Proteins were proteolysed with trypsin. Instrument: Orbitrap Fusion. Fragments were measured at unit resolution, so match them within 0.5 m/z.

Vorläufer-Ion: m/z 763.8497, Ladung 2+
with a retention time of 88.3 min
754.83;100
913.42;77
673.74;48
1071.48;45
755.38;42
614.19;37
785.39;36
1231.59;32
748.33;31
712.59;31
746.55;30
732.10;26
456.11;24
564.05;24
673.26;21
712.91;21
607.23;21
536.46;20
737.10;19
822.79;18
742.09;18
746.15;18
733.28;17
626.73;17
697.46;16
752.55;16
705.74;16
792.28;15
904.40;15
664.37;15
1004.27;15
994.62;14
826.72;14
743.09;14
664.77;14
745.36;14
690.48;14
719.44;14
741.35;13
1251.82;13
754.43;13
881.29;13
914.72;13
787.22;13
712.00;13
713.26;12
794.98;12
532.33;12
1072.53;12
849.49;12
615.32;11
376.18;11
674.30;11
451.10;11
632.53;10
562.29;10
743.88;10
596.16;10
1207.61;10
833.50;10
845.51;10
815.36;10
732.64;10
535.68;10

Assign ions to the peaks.
754.83: precursor-H2O 2+
913.42: b5
1071.48: b7
614.19: y5
785.39: b4
1231.59: b8
456.11: y3
1004.27: y8
1072.53: b7 isotope
615.32: y5 isotope
376.18: b1
596.16: y5-H2O

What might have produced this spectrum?
(tmtpro)-AFDFQGTC(cam)NY
Posterior probability: 99%

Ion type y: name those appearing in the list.
y3, y5 and y8.